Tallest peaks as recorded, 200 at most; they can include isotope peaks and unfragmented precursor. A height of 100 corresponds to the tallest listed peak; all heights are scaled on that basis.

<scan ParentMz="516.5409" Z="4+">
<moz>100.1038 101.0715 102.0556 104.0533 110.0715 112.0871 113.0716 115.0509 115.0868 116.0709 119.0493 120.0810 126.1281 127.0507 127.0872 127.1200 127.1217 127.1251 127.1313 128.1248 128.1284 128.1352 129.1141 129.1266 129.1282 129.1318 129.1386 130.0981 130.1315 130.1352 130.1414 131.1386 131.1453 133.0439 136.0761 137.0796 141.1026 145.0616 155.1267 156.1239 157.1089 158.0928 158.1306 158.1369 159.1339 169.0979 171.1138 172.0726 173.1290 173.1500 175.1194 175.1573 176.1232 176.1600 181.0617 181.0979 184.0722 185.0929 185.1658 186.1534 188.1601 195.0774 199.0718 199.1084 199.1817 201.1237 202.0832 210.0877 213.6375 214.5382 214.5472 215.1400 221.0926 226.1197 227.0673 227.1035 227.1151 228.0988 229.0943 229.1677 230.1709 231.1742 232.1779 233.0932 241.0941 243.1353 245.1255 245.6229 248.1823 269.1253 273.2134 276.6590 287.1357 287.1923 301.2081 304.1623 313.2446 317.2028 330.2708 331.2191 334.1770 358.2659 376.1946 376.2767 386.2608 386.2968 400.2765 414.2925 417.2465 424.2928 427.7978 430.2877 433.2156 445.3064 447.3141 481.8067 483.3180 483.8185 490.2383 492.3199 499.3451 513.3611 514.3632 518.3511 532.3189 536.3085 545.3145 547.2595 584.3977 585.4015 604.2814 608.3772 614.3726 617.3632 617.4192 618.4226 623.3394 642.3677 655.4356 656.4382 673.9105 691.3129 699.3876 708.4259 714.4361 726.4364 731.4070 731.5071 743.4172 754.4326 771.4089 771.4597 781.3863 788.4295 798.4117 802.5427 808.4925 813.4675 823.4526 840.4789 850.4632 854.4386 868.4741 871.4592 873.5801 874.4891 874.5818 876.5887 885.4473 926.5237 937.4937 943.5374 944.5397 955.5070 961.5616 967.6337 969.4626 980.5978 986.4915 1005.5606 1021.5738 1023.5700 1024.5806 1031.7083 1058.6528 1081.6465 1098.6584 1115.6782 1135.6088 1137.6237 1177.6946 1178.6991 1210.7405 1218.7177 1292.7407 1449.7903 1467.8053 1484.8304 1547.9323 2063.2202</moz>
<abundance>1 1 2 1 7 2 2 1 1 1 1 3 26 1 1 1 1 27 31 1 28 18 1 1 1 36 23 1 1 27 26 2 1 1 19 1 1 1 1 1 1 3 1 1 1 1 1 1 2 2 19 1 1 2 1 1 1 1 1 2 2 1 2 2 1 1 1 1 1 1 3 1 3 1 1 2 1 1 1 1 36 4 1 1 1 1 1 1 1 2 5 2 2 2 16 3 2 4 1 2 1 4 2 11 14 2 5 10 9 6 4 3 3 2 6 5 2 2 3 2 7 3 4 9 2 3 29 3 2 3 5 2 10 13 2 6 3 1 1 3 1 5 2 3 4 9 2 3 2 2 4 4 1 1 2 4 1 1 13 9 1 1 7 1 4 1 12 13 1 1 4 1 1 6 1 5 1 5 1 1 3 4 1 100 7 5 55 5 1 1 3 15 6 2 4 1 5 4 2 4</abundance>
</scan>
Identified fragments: y1 (376.2767), y2 (536.3085), y3 (623.3394), y4 (980.5978), y5 (1081.6465), y6 (1178.6991), y7 (1292.7407), b1 (317.2028), b2 (430.2877), b3 (545.3145), b4 (642.3677), b5 (771.4089), b6 (885.4473), y1-H2O (358.2659), y5-H2O 2+ (532.3189), a4 (614.3726), a5 (743.4172), imm E (102.0556), imm C(cam) (133.0439), tag ion (230.1709), tag reporter (126.1281), tag reporter (127.1200), tag reporter (127.1217), tag reporter (127.1251), tag reporter (127.1313), tag reporter (128.1248), tag reporter (128.1284), tag reporter (128.1352), tag reporter (129.1266), tag reporter (129.1282), tag reporter (129.1318), tag reporter (129.1386), tag reporter (130.1315), tag reporter (130.1352), tag reporter (130.1414), tag reporter (131.1386), tag reporter (131.1453), tag ion isotope (231.1742), tag ion 2nd isotope (232.1779)
Potential peptides:
1. [+229.1629]-SLDPENPTK[+229.1629]SC[+57.0215]K[+229.1629], probability 90%
Theoretical neutral mass: 2062.1337 Da | Precursor mass error: +0.4 ppm | Matched intensity: 39% | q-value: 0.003 | Taxon: Homo sapiens | Measured neutral mass: 2062.134 Da | Order taken from the database: none

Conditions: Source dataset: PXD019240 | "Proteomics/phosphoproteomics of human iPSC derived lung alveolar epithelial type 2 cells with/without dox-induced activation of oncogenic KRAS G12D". The sample was sourced from Homo sapiens. Conditions of this sample: strain: iPSC line with NKX2-1 GFP and SFTPC tdTomato reporters; material: iPSC-derived alveolar epithelial type 2 cells; genotype: doxycycline-inducible KRAS G12D in AAVS1; extract: whole proteome; tmt mix: doxycycline vs vehicle. Proteins were cut into peptides with trypsin. Instrument | Q Exactive HF-X. Multiply charged fragments may be listed at their singly charged m/z, since the data were charge-deconvoluted.